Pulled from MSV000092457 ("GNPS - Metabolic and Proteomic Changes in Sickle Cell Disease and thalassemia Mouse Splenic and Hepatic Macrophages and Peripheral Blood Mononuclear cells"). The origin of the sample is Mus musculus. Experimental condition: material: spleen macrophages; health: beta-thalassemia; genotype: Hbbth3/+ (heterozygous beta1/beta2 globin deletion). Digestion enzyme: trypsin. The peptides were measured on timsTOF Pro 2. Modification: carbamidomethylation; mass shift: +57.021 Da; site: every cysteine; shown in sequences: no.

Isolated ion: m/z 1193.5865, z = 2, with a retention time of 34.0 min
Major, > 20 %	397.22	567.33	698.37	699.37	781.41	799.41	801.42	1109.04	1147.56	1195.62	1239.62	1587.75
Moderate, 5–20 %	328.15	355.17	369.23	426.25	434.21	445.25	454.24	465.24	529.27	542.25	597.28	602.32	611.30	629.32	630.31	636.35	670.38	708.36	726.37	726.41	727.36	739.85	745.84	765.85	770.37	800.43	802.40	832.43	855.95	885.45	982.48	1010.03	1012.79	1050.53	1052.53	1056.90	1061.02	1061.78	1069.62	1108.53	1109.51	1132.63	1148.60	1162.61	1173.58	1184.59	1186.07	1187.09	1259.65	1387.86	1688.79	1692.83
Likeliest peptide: VAPWIMTPNTQPPQEVYVCR
Conf.: 90%
Elemental formula: C107H164N28O30S2 | Matched intensity: 36% | Cleavages seen: 9 of 19 | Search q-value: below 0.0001 | Protein: Protein-arginine deiminase type-4 (Padi4, Q9Z183)
Ions assigned: 397.22 = int(PWI) | 434.21 = y3+ | 454.24 = b4+ | 567.33 = b5+ | 597.28 = y4+ | 698.37 = b6+ | 745.84 = y12++ | 781.41 = b7-H2O+ | 799.41 = b7+ | 1108.53 = y18++ | 1147.56 = y9+ | 1184.59 = p-H2O++ | 1239.62 = b11+ | 1587.75 = y13+ | 1688.79 = y14+